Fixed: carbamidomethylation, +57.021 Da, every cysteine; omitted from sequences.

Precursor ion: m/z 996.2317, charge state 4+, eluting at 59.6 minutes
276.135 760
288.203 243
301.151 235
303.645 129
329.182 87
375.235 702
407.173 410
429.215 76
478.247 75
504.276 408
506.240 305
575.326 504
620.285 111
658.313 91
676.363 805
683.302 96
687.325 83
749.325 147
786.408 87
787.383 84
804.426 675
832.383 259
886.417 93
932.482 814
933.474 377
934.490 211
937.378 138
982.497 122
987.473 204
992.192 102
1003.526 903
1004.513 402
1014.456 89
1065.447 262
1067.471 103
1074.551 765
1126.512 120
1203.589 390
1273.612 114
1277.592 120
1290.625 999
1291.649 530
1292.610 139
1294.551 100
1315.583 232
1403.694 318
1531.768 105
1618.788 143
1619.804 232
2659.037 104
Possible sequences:
- FQMVNEGMQTQASGAEQITQALSQLSEAAQQTAESLR	0.99
Mods: none; Molecular formula: C164H269N49O62S2; Calculated monoisotopic mass: 3980.8844 Da; Intensity explained: 71%; Observed mass: 3980.898 Da
What each peak is: b2 276.135 | y2 288.203 | TQA internal 301.151 | LSQ internal 329.182 | y3 375.235 | b3 407.173 | a4 478.247 | y4 504.276 | b4 506.240 | b5 620.285 | y6 676.363 | b6 749.325 | y7-H2O 786.408 | y7-NH3 787.383 | y7 804.426 | y8 932.482 | b8 937.378 | y9 1003.526 | b9 1065.447 | y10 1074.551 | y11 1203.589 | y12-NH3 1273.612 | y12 1290.625 | b11 1294.551 | y13 1403.694 | y14 1531.768 | y15 1618.788 | y15 isotope 1619.804

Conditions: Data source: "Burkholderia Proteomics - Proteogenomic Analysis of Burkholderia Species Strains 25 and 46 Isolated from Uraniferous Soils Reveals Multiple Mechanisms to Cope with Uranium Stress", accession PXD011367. Sample organism: Burkholderia sp. H5.7(2011). Sample details: strain: SRS-46; genome: SAMN08567954; material: cells; treatment: untreated (no uranium); dose: 0 µM uranium; time: 1 day; medium: 4 M medium with 0.04% yeast extract. Cleaved with trypsin. Recorded on Q Exactive.